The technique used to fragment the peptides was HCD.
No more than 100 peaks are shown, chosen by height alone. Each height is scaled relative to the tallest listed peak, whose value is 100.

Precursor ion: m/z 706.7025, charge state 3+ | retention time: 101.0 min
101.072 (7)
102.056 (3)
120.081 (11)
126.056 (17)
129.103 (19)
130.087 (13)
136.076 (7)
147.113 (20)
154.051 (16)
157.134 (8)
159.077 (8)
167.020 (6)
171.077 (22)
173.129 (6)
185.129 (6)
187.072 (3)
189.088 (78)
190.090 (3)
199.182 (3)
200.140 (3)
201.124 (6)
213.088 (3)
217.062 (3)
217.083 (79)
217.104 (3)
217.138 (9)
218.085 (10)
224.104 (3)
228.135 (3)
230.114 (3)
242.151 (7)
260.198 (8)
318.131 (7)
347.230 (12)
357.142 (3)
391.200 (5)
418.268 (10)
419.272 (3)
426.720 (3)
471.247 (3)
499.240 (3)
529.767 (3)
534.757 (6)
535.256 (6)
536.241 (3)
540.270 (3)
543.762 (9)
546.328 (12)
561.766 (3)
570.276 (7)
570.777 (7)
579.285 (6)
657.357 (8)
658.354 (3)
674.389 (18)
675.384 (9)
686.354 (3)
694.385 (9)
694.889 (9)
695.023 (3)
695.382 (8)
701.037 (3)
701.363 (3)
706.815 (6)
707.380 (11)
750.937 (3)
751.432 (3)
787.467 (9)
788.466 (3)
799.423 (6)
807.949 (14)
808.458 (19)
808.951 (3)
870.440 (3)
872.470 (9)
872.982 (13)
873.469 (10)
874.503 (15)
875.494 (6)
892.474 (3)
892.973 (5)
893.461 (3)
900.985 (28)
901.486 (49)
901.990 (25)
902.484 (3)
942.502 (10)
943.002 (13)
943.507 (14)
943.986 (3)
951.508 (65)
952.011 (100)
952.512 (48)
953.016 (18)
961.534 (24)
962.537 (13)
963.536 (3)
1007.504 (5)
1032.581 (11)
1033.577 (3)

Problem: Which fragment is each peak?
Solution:
* 147.113 = y1 +K
* 260.198 = y2 +L
* 347.230 = y3 +S
* 418.268 = y4 +A
* 546.328 = y5 +Q
* 674.389 = y6 +Q
* 787.467 = y7 +L
* 874.503 = y8 +S
* 961.534 = y9 +S
* 1032.581 = y10 +A
* 694.385 = y13^2+ +RQA
* 750.937 = y14^2+ +I
* 807.949 = y15^2+ +N
* 872.470 = y16^2+ +E
* 900.985 = y17^2+ +G
* 951.508 = y18^2+ +T
* 217.083 = b2 +SE
* 318.131 = b3 +T
* 543.762 = b10^2+
* 579.285 = b11^2+ +A
* 129.103 = y1-H2O
* 130.087 = y1-NH3
* 201.124 = y4-NH3^2+
* 657.357 = y6-NH3
* 892.474 = y17-NH3^2+
* 942.502 = y18-H2O^2+
* 1007.504 = y19-NH3^2+
* 357.142 = b4-H2O
* 499.240 = b9-H2O^2+
* 534.757 = b10-H2O^2+
* 535.256 = b10-NH3^2+
* 570.276 = b11-H2O^2+
* 189.088 = a2
* 159.077 = internal-TG
* 187.072 = internal-GE
* 200.140 = internal-NI-CO
* 228.135 = internal-NI
* 230.114 = internal-AAS
* 242.151 = internal-LQ
* 101.072 = imm. Q
* 102.056 = imm. E
* 190.090 = a2 isotope
* 218.085 = b2 isotope
* 419.272 = y4 isotope
* 570.777 = b11-H2O^2+ isotope
* 694.889 = y13^2+ isotope
* 751.432 = y14^2+ isotope
* 788.466 = y7 isotope
* 892.973 = y17-NH3^2+ isotope
* 901.486 = y17^2+ isotope
* 901.990 = y17^2+ 2nd isotope
* 902.484 = y17^2+ 3rd isotope
* 943.002 = y18-H2O^2+ isotope
* 943.507 = y18-H2O^2+ 2nd isotope
* 952.011 = y18^2+ isotope
* 952.512 = y18^2+ 2nd isotope
* 953.016 = y18^2+ 3rd isotope
* 962.537 = y9 isotope
* 963.536 = y9 2nd isotope
* 1033.577 = y10 isotope

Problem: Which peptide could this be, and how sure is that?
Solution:
  SETGENIRQAASSLQQASLK: near certain